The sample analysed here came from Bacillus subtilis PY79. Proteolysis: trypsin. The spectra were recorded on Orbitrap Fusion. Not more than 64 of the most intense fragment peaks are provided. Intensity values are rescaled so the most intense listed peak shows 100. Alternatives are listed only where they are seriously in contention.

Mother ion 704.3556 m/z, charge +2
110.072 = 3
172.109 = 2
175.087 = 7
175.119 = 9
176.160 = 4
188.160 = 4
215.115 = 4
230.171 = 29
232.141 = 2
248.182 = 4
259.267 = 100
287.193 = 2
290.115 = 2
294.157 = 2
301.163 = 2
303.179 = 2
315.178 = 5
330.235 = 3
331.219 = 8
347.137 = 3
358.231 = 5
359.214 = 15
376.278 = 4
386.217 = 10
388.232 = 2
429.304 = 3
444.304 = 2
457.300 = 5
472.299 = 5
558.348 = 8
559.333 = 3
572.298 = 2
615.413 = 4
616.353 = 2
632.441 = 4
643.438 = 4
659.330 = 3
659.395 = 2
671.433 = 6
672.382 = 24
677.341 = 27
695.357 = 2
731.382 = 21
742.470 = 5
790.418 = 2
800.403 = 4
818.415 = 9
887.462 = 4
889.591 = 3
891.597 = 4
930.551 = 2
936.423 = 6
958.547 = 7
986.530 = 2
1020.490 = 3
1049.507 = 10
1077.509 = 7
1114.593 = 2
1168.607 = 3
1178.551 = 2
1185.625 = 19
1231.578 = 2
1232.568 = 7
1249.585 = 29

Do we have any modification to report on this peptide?
Yes; a TMT 6/10/11-plex tag on the N-terminus and oxidation on W7.

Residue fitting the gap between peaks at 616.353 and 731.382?
The gap amounts to 115.029; the matching residue is aspartate (D) at residue mass 115.027.

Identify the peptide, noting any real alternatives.
(tmt)-EISGDSW(ox)GVGR (good, 90%)

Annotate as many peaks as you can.
y1 175.119
y2-NH3 215.115
intact tag 230.171
y2 232.141
a1 331.219
internal SW(ox)G 347.137
b1 359.214
y4 388.232
a2 444.304
b2 472.299
b3 559.333
b4 616.353
y6-H2O 659.330
y6 677.341
prec-H2O^2+ 695.357
b5 731.382
a6 790.418
b6-H2O 800.403
b6 818.415
y9 936.423
b7 1020.490
y10 1049.507
b8 1077.509